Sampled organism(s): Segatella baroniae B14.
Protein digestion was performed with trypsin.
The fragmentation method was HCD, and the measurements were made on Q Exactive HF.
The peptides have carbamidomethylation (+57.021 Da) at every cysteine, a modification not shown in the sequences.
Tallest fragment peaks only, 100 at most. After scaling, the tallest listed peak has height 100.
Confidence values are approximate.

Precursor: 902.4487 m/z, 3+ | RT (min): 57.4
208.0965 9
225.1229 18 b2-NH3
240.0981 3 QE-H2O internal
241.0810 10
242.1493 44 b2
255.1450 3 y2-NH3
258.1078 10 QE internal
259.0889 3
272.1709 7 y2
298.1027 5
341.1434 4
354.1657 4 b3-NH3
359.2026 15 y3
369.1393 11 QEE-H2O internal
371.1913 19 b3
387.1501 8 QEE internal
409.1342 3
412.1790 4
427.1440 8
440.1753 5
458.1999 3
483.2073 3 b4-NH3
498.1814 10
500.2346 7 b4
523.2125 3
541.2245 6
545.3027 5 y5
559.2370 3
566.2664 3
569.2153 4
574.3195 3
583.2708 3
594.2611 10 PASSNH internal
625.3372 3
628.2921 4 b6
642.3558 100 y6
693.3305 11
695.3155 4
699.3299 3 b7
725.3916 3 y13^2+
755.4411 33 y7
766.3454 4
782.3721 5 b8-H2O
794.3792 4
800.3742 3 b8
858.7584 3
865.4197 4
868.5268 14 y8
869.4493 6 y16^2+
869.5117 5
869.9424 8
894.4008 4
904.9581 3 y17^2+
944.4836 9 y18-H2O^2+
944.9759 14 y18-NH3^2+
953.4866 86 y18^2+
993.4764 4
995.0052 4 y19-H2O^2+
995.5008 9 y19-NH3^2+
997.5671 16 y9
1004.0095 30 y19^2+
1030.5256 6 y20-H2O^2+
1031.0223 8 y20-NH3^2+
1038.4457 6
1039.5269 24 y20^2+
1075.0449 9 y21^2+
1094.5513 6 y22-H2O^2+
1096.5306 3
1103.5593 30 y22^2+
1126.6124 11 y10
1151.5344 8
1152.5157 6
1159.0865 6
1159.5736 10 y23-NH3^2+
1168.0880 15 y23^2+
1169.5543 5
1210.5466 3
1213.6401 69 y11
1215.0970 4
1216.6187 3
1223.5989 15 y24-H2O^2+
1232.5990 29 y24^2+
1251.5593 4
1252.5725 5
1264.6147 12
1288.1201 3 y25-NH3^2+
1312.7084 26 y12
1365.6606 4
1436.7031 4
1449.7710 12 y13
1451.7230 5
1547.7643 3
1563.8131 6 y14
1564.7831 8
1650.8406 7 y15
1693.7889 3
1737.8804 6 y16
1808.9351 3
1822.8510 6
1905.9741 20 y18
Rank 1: LQEEGAATPASSNHVSEEILPSVSPR
Match confidence: very strong
Modifications: none; Precursor mass error: -2.3 ppm; Explained intensity: 77%; Protein match: Alpha-2-macroglobulin family N-region (PBR_0909, D8DVA9); Organism: Segatella baroniae; Order not fixed by the main ion series: L1-Q2, S22-V23, P25-R26